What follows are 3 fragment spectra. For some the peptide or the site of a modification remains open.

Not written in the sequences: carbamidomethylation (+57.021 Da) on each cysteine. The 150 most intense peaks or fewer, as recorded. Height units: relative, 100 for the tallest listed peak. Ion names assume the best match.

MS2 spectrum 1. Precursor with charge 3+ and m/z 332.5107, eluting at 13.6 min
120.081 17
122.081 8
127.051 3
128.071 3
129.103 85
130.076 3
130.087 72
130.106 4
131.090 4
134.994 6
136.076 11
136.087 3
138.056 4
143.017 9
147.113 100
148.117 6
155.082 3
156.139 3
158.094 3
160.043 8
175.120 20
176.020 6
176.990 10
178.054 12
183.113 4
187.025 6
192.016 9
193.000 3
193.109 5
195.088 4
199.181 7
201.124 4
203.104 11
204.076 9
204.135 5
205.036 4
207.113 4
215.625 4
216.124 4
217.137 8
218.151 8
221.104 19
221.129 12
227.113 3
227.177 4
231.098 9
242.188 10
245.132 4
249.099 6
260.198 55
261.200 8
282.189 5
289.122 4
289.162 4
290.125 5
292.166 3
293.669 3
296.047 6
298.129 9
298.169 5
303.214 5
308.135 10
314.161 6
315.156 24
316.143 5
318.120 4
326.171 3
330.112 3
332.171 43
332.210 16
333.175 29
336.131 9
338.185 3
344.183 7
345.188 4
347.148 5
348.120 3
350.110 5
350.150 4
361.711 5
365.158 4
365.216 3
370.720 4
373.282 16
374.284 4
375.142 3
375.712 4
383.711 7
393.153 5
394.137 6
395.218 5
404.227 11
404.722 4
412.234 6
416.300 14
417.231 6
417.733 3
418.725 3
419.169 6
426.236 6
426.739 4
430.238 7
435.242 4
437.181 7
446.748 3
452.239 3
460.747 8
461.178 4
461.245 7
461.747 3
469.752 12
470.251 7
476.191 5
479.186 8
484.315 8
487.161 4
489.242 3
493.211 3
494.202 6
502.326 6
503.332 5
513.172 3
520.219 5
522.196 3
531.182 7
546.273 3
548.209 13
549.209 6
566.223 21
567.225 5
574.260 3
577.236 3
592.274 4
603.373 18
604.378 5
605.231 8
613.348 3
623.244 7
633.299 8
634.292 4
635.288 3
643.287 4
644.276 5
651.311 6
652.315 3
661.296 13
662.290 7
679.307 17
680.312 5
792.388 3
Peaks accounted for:
- y1, 147.113
- y1-H2O, 129.103
- y1-NH3, 130.087
- y2, 260.198
- y5, 603.373
- y3, 373.282
- y8 2+, 469.752
- y2-H2O, 242.188
- N(-nh3)TH internal, 336.131
- y2 isotope, 261.200
- y8-H2O 2+, 460.747
- y4-H2O, 484.315
- b6-H2O, 605.231
- y8-H2O 2+ isotope, 461.245
- y8 2+ isotope, 470.251
- b6, 623.244
- N(-nh3)THT internal, 437.181
- TEI internal, 344.183
- y1 isotope, 148.117
- b5, 494.202
- y7-H2O 2+, 412.234
- y4, 502.326
- b4, 393.153
- y5 isotope, 604.378
- b5-H2O, 476.191
- y6-H2O 2+, 361.711
- y1-H2O isotope, 130.106
- y3 isotope, 374.284
- N(-nh3)TH-H2O internal, 318.120
- y1-NH3 isotope, 131.090
- a4, 365.158
- TEI internal isotope, 345.188
- y6 2+, 370.720
- b4-H2O, 375.142
- TEI-H2O internal, 326.171
- a2, 127.051
- y8-H2O 2+ 2nd isotope, 461.747
Hits:
- GN(-nh3)THTEILK, 0.75

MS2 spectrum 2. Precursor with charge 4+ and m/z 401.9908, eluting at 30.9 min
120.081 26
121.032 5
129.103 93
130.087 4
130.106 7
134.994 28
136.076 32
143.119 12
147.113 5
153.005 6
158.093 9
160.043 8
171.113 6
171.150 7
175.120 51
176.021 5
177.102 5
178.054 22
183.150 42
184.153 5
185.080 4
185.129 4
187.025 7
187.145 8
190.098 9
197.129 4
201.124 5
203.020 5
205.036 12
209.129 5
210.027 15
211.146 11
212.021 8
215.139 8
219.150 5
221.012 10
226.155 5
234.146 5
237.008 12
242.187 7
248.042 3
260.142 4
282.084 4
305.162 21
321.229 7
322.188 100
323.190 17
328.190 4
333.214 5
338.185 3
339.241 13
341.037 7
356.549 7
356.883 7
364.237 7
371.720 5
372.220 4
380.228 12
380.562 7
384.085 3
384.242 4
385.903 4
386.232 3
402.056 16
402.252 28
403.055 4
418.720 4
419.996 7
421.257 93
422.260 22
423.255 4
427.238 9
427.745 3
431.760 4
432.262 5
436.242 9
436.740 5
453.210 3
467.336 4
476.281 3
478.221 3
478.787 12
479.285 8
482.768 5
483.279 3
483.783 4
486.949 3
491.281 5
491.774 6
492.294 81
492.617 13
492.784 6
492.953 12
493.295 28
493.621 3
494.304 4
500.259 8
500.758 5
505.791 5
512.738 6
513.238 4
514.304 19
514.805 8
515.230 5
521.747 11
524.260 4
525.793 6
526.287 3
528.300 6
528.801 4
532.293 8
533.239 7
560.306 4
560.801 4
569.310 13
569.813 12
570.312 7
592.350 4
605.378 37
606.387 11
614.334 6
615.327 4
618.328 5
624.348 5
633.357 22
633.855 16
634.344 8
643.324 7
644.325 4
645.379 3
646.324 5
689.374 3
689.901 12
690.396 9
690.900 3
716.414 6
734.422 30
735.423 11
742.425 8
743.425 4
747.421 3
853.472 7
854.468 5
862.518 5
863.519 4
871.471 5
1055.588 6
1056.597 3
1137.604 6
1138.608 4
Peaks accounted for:
- y2, 322.188
- y3, 421.257
- y4, 492.294
- y1, 175.120
- PL-CO internal, 183.150
- y5, 605.378
- y6, 734.422
- imm(F), 120.081
- y3 isotope, 422.260
- y11 2+, 633.357
- y2-NH3, 305.162
- y2 isotope, 323.190
- y11 2+ isotope, 633.855
- y10 2+, 569.310
- b3, 339.241
- y13 3+, 492.617
- AV-CO internal, 143.119
- y10 2+ isotope, 569.813
- y13 3+ isotope, 492.953
- y12 2+, 689.901
- y5 isotope, 606.387
- y6 isotope, 735.423
- PL internal, 211.146
- y1-NH3, 158.093
- y12 2+ isotope, 690.396
- b7, 742.425
- LK internal, 242.187
- b3-H2O, 321.229
- y10 2+ 2nd isotope, 570.312
- b9-NH3 2+, 491.774
- PLKSGM internal, 614.334
- y6-H2O, 716.414
- y10, 1137.604
- y9 2+, 525.793
- AV internal, 171.113
- PL-CO internal isotope, 184.153
- y11-H2O 2+, 624.348
- b7 2+, 371.720
- y7, 862.518
- b2, 226.155
- b2-NH3, 209.129
- b9-H2O 2+, 491.281
- y7 2+ isotope, 432.262
- y10 isotope, 1138.608
- y10-H2O 2+, 560.306
- b11 2+, 592.350
- y7 2+, 431.760
- b4, 467.336
- MK internal, 260.142
- y7 isotope, 863.519
- LA internal, 185.129
- b7 isotope, 743.425
- b7 2+ isotope, 372.220
- y12 2+ 2nd isotope, 690.900
Hits:
- KPLKSGMKELAVFR picked at isotope +1, 0.99
Modified residues: none
Protein's organism: Homo sapiens

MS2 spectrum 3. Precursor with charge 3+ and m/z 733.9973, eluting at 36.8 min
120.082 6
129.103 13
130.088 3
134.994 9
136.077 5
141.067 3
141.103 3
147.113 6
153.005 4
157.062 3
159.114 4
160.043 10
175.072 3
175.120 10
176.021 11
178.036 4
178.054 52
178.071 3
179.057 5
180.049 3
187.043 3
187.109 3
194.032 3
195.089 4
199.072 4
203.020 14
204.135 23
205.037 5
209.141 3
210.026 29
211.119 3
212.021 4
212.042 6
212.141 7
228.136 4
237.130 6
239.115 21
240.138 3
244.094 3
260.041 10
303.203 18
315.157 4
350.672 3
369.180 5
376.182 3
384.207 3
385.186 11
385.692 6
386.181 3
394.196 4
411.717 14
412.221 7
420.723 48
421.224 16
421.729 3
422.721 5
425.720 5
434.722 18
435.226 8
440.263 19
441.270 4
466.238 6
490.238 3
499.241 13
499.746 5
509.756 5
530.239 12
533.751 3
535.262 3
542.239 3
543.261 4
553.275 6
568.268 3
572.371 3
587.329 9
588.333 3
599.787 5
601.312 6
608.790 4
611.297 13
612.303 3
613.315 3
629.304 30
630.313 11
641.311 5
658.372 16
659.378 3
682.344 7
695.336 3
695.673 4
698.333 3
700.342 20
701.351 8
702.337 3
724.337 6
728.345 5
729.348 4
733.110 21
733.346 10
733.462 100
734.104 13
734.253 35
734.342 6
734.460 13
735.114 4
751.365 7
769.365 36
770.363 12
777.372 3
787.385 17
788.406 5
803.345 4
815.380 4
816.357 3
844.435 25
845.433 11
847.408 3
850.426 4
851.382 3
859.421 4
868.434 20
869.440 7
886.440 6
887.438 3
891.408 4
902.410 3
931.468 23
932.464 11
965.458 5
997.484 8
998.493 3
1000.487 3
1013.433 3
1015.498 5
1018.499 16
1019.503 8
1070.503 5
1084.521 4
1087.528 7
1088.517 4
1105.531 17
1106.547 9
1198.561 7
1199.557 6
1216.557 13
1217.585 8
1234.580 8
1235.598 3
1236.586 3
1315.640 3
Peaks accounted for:
- y7, 844.435
- y8, 931.468
- y10, 1105.531
- y9, 1018.499
- y11-H2O, 1216.557
- y8 isotope, 932.464
- y7 isotope, 845.433
- y1, 175.120
- y9 isotope, 1019.503
- y11, 1234.580
- y10-H2O, 1087.528
- y8 2+, 466.238
- y10 2+, 553.275
- y7 2+, 422.721
- y9 2+, 509.756
- y11-H2O 2+, 608.790
- y16 2+, 859.421
- y10-NH3, 1088.517
- y3, 490.238
- y9-H2O, 1000.487
- b19 2+, 1013.433
Hits:
- SHEEIEPGSQ(deam)SSSGSLPWER, 0.65

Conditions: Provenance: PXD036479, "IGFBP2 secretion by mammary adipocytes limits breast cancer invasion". The sample was obtained from Homo sapiens. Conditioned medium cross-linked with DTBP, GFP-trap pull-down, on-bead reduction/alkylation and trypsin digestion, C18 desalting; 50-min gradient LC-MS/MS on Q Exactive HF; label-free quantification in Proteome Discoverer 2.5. Recorded for this sample: material: conditioned medium; extract: GFP-trap immunoprecipitation after DTBP cross-linking. Protein cleavage by trypsin. For these measurements the instrument was Q Exactive HF and fragmentation was done by HCD.